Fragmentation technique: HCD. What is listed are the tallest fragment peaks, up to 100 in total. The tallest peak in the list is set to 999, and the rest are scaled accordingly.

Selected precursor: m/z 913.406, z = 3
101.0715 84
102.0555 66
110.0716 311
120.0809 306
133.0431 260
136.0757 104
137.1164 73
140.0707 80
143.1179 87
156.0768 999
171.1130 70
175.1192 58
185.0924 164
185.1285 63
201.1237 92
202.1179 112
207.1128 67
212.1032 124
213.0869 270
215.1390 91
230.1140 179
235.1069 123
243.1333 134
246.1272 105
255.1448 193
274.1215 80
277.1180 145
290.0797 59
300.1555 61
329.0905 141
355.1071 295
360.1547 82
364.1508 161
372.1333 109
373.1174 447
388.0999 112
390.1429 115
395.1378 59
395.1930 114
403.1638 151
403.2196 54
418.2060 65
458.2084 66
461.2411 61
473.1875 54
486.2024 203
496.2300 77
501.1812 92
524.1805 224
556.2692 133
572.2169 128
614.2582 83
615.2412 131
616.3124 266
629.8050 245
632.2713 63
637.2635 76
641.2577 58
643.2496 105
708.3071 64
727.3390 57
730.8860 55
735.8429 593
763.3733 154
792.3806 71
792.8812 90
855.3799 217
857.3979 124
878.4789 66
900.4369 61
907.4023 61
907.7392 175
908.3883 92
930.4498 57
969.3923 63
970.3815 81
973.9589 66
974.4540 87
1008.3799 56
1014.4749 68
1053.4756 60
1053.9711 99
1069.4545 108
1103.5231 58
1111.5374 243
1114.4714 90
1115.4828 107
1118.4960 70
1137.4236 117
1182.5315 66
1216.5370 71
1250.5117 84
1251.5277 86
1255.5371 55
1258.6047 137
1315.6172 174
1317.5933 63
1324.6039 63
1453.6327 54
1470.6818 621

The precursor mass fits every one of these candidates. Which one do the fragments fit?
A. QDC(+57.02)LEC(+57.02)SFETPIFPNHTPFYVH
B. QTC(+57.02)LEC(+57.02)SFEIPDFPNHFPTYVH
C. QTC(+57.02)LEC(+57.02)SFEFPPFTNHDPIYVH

The answer is B. Matched b and y ions by option: 10 for A, 21 for B and 11 for C.

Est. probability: 0.99
Peak identities:
101.0715  a1
102.0555  E immonium
110.0716  H immonium
120.0809  F immonium
133.0431  C(cam) immonium
136.0757  Y immonium
156.0768  y1
202.1179  a2
207.1128  internal SF-CO
212.1032  b2-H2O
213.0869  b2-NH3
215.1390  internal LE-CO
230.1140  b2
235.1069  internal SF
243.1333  internal LE
246.1272  internal C(+57.02)L-CO
255.1448  y2
274.1215  internal C(+57.02)L
277.1180  internal FE
290.0797  internal EC(+57.02)
360.1547  internal PDF
364.1508  internal SFE
372.1333  b3-H2O
373.1174  b3-NH3
390.1429  b3
395.1378  internal C(+57.02)SF
403.1638  internal C(+57.02)LE
418.2060  y3
461.2411  internal PTYV
486.2024  b4-NH3
496.2300  internal FPNH
524.1805  internal EC(+57.02)SF
556.2692  y9++
614.2582  b5-H2O
615.2412  b5-NH3
616.3124  y5
629.8050  y10++
632.2713  b5
708.3071  internal PDFPNH
727.3390  y12-NH3++
735.8429  y12++
763.3733  y6
792.3806  y13++
792.8812  y13++ M+1
900.4369  y7
907.4023  parent-H2O+++
907.7392  parent-NH3+++
930.4498  y15++
973.9589  y16++
974.4540  y16++ M+1
1008.3799  b8-H2O
1014.4749  y8
1053.9711  y17++
1111.5374  y9
1118.4960  y18++
1137.4236  b9-H2O
1250.5117  b10-H2O
1258.6047  y10
1470.6818  y12